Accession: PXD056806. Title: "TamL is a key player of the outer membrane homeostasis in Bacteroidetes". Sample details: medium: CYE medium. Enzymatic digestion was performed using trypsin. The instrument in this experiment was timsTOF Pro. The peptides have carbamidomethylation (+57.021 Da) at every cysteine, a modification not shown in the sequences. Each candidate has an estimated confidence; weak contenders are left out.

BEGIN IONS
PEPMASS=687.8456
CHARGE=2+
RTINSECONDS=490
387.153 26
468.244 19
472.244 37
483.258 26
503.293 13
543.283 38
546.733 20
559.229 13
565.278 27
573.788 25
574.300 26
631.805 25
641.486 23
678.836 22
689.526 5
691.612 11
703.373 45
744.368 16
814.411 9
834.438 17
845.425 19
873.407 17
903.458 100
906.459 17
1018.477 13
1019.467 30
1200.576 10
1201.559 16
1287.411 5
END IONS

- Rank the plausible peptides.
  LDKDAEAEAKER, 0.99

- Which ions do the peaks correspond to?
  387.153 (int(DAEA)), 472.244 (b4), 503.293 (y4), 543.283 (b5), 565.278 (y10-NH3^2+), 573.788 (y10^2+), 678.836 (prec-H2O^2+), 703.373 (y6), 814.411 (y7-H2O), 903.458 (y8), 1018.477 (y9), 1200.576 (b11)

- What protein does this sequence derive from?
  Protein translocase subunit SecA (secA, A0A1M5JL05), residues 464 to 475.